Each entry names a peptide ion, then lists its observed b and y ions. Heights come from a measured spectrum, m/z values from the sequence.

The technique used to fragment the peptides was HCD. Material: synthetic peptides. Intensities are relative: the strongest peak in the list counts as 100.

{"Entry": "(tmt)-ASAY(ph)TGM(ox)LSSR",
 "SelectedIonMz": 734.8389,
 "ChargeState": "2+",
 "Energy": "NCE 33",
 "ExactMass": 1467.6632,
 "peakList": {"175.119": [57, "y1"], "262.151": [36, "y2"], "301.207": [100, "b1"], "349.183": [46, "y3"], "388.239": [44, "b2"], "459.276": [19, "b3"], "462.267": [32, "y4"], "609.302": [6, "y5"], "666.324": [6, "y6"], "767.372": [5, "y7"], "803.354": [7, "b5"], "860.375": [18, "b6"], "1007.411": [13, "b7"], "1010.401": [3, "y8"], "1081.438": [7, "y9"], "1120.495": [9, "b8"], "1168.470": [14, "y10"], "1207.527": [1, "b9"], "1294.559": [4, "b10"]}}

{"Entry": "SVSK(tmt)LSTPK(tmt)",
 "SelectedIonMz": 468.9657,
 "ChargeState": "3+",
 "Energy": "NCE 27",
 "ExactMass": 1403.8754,
 "peakList": {"187.108": [15, "b2"], "237.168": [30, "y2^2"], "274.140": [3, "b3"], "287.692": [7, "y3^2"], "316.202": [10, "b4^2"], "372.744": [7, "b5^2"], "376.276": [27, "y1"], "416.260": [3, "b6^2"], "473.328": [100, "y2"], "566.379": [9, "y6^2"], "574.376": [31, "y3"], "609.895": [32, "y7^2"], "631.398": [15, "b4"], "661.408": [29, "y4"], "744.482": [5, "b5"], "774.492": [5, "y5"], "831.514": [4, "b6"], "932.561": [4, "b7"]}}

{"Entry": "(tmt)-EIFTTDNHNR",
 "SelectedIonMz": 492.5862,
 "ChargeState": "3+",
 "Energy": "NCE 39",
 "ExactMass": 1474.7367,
 "peakList": {"175.119": [13, "y1"], "213.614": [12, "y3^2"], "270.635": [7, "y4^2"], "289.162": [19, "y2"], "328.149": [3, "y5^2"], "359.213": [70, "b1"], "378.673": [4, "y6^2"], "426.221": [17, "y3"], "472.297": [100, "b2"], "540.264": [33, "y4"], "619.365": [42, "b3"], "655.291": [23, "y5"], "720.413": [8, "b4"], "756.338": [17, "y6"], "857.386": [7, "y7"], "936.488": [4, "b6"], "1004.454": [1, "y8"], "1050.531": [1, "b7"]}}